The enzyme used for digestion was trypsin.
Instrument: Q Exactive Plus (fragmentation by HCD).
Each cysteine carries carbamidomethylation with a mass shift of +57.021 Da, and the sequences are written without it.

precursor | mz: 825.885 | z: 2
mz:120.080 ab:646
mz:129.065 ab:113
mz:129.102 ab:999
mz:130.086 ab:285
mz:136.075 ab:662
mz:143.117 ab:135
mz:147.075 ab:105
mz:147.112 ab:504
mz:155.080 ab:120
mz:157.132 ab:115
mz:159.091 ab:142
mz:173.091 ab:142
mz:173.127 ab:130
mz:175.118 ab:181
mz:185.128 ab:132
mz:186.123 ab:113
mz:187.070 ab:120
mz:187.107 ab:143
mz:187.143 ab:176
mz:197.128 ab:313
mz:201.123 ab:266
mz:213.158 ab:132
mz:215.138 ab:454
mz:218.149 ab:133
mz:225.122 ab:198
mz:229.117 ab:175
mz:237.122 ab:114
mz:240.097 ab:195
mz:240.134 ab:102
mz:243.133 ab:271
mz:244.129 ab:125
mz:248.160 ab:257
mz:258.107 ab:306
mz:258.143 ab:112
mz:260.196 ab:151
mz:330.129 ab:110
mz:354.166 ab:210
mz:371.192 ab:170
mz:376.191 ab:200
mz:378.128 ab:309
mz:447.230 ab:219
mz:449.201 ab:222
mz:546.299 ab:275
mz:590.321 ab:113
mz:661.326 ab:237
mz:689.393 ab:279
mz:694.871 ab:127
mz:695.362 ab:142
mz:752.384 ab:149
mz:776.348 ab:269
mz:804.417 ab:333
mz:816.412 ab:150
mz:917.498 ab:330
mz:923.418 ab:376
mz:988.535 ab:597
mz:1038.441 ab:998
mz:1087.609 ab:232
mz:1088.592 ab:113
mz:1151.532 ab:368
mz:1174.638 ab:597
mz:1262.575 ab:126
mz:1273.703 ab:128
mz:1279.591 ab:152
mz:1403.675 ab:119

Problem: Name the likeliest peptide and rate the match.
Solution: ELEQIDFDDVAGSGR
Confidence in the match: 99%
Not ruled out: none close

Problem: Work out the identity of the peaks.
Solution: 120.080 F immonium | 175.118 y1 | 215.138 a2 | 225.122 b2-H2O | 243.133 b2 | 330.129 internal DDV | 354.166 b3-H2O | 371.192 internal LEQ | 376.191 y4 | 378.128 internal DFD | 447.230 y5 | 546.299 y6 | 661.326 y7 | 776.348 y8 | 923.418 y9 | 1038.441 y10 | 1151.532 y11 | 1262.575 y12-NH3 | 1279.591 y12

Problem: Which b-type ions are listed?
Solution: b2.

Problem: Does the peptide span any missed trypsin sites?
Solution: No.

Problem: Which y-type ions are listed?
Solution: y1, y4, y5, y6, y7, y8, y9, y10, y11 and y12.